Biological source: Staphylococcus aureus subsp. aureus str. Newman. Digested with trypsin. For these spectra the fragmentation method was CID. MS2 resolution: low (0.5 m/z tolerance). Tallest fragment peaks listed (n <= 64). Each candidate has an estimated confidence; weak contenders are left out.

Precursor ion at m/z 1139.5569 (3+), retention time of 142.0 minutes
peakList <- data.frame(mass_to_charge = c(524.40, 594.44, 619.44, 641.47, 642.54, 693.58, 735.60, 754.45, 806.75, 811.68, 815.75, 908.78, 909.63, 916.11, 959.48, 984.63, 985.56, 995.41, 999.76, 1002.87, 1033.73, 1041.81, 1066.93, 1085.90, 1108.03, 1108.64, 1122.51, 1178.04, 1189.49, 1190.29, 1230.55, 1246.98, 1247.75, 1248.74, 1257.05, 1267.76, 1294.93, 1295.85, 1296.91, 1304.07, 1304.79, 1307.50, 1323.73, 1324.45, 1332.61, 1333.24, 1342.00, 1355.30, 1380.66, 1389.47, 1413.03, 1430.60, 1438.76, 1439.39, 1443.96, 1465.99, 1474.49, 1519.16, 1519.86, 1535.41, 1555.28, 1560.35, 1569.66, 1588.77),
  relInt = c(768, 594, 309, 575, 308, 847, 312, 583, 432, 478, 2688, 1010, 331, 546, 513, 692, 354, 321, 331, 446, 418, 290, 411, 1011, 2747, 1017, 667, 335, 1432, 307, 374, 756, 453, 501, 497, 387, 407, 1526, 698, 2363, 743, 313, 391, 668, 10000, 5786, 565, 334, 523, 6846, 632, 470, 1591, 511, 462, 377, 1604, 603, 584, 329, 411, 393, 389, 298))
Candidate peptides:
#1 EIEVAVLGNDYPEATWPGEVVKDVAFYDYK (good, 90%)
PTMs: none
Calculated monoisotopic mass: 3415.6500 Da
Matched intensity: 36%
From protein: D-alanine--D-alanine ligase (ddl, A6QIS7)
Protein's organism: Staphylococcus aureus
Annotation:
815.75,y14^2
908.78,y15^2
1108.03,y19^2
1189.49,y20^2
1304.07,y22^2
641.47,b6
754.45,b7
1085.90,b20^2
1332.61,y23^2 or b25-H2O^2
642.54,b6 M+1